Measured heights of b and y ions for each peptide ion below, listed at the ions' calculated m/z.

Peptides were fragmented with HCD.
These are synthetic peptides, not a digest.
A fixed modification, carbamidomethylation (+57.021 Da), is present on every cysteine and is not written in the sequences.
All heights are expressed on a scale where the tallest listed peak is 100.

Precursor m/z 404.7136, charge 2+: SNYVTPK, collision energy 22
147.113 : 8 <y1>
202.082 : 58 <b2>
244.166 : 42 <y2>
304.176 : 8 <y5++>
345.213 : 65 <y3>
361.198 : 4 <y6++>
365.146 : 15 <b3>
444.282 : 34 <y4>
464.214 : 3 <b4>
565.262 : 2 <b5>
607.345 : 100 <y5>
721.388 : 8 <y6>

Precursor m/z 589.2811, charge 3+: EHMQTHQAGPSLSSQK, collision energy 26
147.113 : 8 <y1>
267.109 : 30 <b2>
362.203 : 3 <y3>
373.706 : 10 <y7++>
382.661 : 7 <b6++>
398.149 : 6 <b3>
402.217 : 4 <y8++>
446.690 : 23 <b7++>
449.235 : 13 <y4>
482.209 : 12 <b8++>
510.719 : 10 <b9++>
562.320 : 4 <y5>
570.294 : 6 <y11++>
620.818 : 12 <y12++>
659.304 : 4 <b12++>
684.847 : 14 <y13++>
746.404 : 10 <y7>
750.367 : 100 <y14++>
764.314 : 8 <b6>
803.426 : 32 <y8>
874.463 : 36 <y9>
1002.521 : 8 <y10>

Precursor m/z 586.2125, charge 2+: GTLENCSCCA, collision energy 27
159.076 : 10 <b2>
250.086 : 100 <y2>
272.160 : 9 <b3>
401.203 : 27 <b4>
410.116 : 29 <y3>
497.148 : 22 <y4>
515.246 : 4 <b5>
657.179 : 13 <y5>
675.277 : 11 <b6>
762.309 : 9 <b7>
771.222 : 29 <y6>
900.264 : 3 <y7>
922.339 : 8 <b8>

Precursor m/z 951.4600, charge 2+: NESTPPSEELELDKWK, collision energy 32
147.113 : 4 <y1>
244.093 : 69 <b2>
331.125 : 10 <b3>
333.192 : 23 <y2>
432.173 : 1 <b4>
461.287 : 15 <y3>
576.314 : 6 <y4>
638.825 : 1 <y10++>
687.351 : 17 <y11++>
689.398 : 8 <y5>
735.877 : 100 <y12++>
786.401 : 1 <y13++>
818.441 : 6 <y6>
931.525 : 5 <y7>
1060.567 : 6 <y8>
1189.610 : 4 <y9>
1276.642 : 7 <y10>
1373.695 : 21 <y11>
1470.747 : 45 <y12>
1571.795 : 2 <y13>

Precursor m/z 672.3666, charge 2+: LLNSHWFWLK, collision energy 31
147.113 : 100 <y1>
227.175 : 62 <b2>
260.197 : 70 <y2>
341.218 : 17 <b3>
376.198 : 1 <b6++>
428.250 : 6 <b4>
446.276 : 46 <y3>
449.732 : 2 <b7++>
458.745 : 31 <y6++>
502.261 : 23 <y7++>
542.772 : 11 <b8++>
559.283 : 89 <y8++>
565.309 : 23 <b5>
593.345 : 52 <y4>
599.314 : 3 <b9++>
615.825 : 81 <y9++>
751.389 : 34 <b6>
779.424 : 63 <y5>
898.457 : 54 <b7>
916.483 : 41 <y6>
1003.515 : 39 <y7>
1084.536 : 44 <b8>
1117.558 : 89 <y8>
1197.620 : 16 <b9>
1230.642 : 9 <y9>

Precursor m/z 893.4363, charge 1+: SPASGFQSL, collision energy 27
185.092 : 24 <b2>
256.129 : 27 <b3>
343.161 : 36 <b4>
347.193 : 39 <y3>
400.183 : 38 <b5>
494.261 : 19 <y4>
547.251 : 100 <b6>
638.314 : 37 <y6>
675.310 : 96 <b7>
709.352 : 16 <y7>
762.342 : 58 <b8>
806.404 : 28 <y8>